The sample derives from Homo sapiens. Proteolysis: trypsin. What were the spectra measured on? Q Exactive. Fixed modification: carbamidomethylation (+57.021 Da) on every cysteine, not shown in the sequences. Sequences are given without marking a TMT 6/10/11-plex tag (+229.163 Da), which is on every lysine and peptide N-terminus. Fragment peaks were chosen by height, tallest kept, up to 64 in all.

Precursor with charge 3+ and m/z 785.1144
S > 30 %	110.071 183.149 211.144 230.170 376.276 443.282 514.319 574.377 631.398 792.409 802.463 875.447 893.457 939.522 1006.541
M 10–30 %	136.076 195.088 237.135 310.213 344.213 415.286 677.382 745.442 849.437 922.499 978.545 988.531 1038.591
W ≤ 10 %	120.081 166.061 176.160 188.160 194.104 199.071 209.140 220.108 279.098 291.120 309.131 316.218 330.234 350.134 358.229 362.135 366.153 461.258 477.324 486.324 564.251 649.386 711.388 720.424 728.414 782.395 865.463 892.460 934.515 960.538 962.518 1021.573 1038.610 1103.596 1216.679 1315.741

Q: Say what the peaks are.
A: 893.457 b6, 792.409 b5, 1006.541 b7, 802.463 y6, 110.071 Imm-H, 230.170 tag ion, 514.319 b3, 875.447 b6-H2O, 631.398 y4, 939.522 y7, 211.144 internal-LP, 443.282 b2, 183.149 internal-LP-CO, 376.276 y1, 574.377 y3, 344.213 b1, 677.382 b4, 745.442 y5, 988.531 b7-H2O, 310.213 internal-PIV, 195.088 internal-HG, 978.545 a7, 415.286 a2, 922.499 y7-NH3, 136.076 Imm-Y, 237.135 internal-VH, 1038.591 y8, 1216.679 b9, 865.463 a6, 728.414 y5-NH3, 279.098 internal-YD, 316.218 a1, 1103.596 b8, 309.131 internal-HGN, 366.153 internal-HGNG, 486.324 a3, 477.324 y2, 209.140 internal-VH-CO, 1315.741 b10, 649.386 a4, 1021.573 y8-NH3, 350.134 internal-AYD, 461.258 y7-H2O(2+)

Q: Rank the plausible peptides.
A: NVAYDTLPIVVHGNGPTK
ID confidence: 99%
Could also be: nothing close

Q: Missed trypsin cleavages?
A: None.

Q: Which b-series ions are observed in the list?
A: b1, b2, b3, b4, b5, b6, b7, b8, b9 and b10.

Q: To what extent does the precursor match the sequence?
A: By calculation the m/z is 785.1142, which means an error of +0.3 ppm.

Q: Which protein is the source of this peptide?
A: Multifunctional procollagen lysine hydroxylase and glycosyltransferase LH3 (PLOD3, O60568), residues 242 to 259.